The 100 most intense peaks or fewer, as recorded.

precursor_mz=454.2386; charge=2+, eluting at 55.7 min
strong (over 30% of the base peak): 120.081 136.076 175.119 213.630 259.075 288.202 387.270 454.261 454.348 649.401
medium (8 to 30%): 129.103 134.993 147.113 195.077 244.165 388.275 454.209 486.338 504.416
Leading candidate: [Gln->pyro-Glu]-QM[Oxidation]YVVLR
Confidence in the match: confident
Modifications: cyclisation to pyroglutamate on the N-terminus and oxidation on M2
Formula: C41H66N10O11S
Mass error: -0.7 ppm
Matched intensity: 48%
Source protein: Rho GTPase-activating protein 21 (Arhgap21, Q6DFV3)
Residues: 954-960
Organism: Mus musculus
Precursor neutral mass: 906.463 Da
Order not shown by the fragments: Q1-M2
What each peak is: 649.40 [y5] | 259.08 [b2] | 387.27 [y3] | 136.08 [Y immonium] | 175.12 [y1] | 288.20 [y2] | 195.08 [b2-CH4SO] | 486.34 [y4] | 388.28 [y3 13C]

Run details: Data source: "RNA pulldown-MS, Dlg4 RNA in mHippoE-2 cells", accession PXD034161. In terms of species, the sample is from Mus musculus. The proteins were cleaved with trypsin. Instrument of acquisition: Q Exactive HF.